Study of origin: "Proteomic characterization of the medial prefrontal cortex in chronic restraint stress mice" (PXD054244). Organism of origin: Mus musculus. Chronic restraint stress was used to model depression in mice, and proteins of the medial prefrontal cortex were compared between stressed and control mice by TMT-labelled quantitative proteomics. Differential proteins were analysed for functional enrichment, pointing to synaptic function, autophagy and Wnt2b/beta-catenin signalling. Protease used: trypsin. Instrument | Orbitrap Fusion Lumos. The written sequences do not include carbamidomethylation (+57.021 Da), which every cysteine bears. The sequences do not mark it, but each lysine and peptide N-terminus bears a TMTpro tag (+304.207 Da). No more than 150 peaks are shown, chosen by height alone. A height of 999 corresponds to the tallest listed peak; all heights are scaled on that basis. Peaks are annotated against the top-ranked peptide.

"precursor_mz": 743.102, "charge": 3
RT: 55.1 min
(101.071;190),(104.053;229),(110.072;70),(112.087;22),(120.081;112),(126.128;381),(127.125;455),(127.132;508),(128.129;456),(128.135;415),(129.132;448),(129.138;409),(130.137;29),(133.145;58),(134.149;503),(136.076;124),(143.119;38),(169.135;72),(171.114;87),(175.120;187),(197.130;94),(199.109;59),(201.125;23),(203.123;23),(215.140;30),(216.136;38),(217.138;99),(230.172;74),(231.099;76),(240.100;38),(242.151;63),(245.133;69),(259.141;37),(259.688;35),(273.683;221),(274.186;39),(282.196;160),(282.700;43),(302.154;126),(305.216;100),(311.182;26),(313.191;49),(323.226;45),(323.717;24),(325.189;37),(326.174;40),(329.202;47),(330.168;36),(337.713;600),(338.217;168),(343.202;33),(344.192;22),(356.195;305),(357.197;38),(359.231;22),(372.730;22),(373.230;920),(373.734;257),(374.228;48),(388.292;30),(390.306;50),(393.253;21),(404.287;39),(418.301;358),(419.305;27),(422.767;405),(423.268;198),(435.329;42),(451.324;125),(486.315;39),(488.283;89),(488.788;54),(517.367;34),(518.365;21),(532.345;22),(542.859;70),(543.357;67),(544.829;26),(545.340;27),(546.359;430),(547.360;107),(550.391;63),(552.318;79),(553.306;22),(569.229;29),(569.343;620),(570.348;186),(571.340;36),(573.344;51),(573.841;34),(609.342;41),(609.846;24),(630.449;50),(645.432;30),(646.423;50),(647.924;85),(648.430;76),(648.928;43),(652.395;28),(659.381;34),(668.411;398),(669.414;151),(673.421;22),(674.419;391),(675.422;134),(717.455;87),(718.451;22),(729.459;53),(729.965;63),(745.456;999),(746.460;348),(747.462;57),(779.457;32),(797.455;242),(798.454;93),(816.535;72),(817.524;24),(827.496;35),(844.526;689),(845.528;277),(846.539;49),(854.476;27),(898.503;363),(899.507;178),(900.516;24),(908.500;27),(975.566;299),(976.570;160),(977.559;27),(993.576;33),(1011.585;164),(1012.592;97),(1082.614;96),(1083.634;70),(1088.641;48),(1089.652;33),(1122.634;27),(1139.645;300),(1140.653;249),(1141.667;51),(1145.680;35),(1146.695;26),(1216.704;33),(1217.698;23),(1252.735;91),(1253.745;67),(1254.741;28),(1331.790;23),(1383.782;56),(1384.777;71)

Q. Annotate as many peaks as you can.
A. y1 +R at 175.120 | y5 at 569.343 | y6 +V at 668.411 | y7 +E at 797.455 | y8 +T at 898.503 | y9 +L at 1011.585 | y11 +GA at 1139.645 | y12 +L at 1252.735 | y13 +M at 1383.782 | b1 +L at 418.301 | b2 +Q at 546.359 | b3 +Q at 674.419 | b4 +A at 745.456 | b5 +V at 844.526 | b6 +M at 975.566 | b7 +L at 1088.641 | b8 +G at 1145.680 | b9 +A at 1216.704 | y2-NH3 at 259.141 | y3-NH3 at 356.195 | y5-NH3 at 552.318 | y9-H2O at 993.576 | b5-NH3 at 827.496 | a1 at 390.306 | a3 at 646.423 | a5 at 816.535 | internal-AV-CO at 143.119 | internal-VP-CO at 169.135 | internal-AV at 171.114 | internal-VP at 197.130 | internal-PT at 199.109 | internal-LT at 215.140 | internal-ML-CO at 217.138 | internal-TE at 231.099 | internal-LGA at 242.151 | internal-ML at 245.133 | internal-AVM at 302.154 | internal-EVP at 326.174 | internal-TEV at 330.168 | internal-GALT at 343.202 | internal-VPVP at 393.253 | imm. Q at 101.071 | imm. M at 104.053 | imm. R-NH3 at 112.087 | tag ion at 305.216 | tag reporter at 126.128 | tag reporter at 127.125 | tag reporter at 127.132 | tag reporter at 128.129 | tag reporter at 128.135 | tag reporter at 129.132 | tag reporter at 129.138 | tag reporter at 130.137 | tag reporter at 133.145 | tag reporter at 134.149 | y3-NH3 M+1 at 357.197 | b1 M+1 at 419.305 | b2 M+1 at 547.360 | y5 M+1 at 570.348 | y6 M+1 at 669.414 | b3 M+1 at 675.422 | b4 M+1 at 746.460 | b4 M+2 at 747.462 | y7 M+1 at 798.454 | b5 M+1 at 845.528 | b5 M+2 at 846.539 | y8 M+1 at 899.507 | y8 M+2 at 900.516 | b6 M+1 at 976.570 | y9 M+1 at 1012.592 | b7 M+1 at 1089.652 | y11 M+1 at 1140.653 | b9 M+1 at 1217.698 | y12 M+1 at 1253.745 | y12 M+2 at 1254.741 | y13 M+1 at 1384.777

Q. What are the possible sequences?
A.
  LQQAVMLGALTEVPVPTR, 0.99

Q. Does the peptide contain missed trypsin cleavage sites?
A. None were missed.

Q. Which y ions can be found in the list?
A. y1, y5, y6, y7, y8, y9, y11, y12 and y13.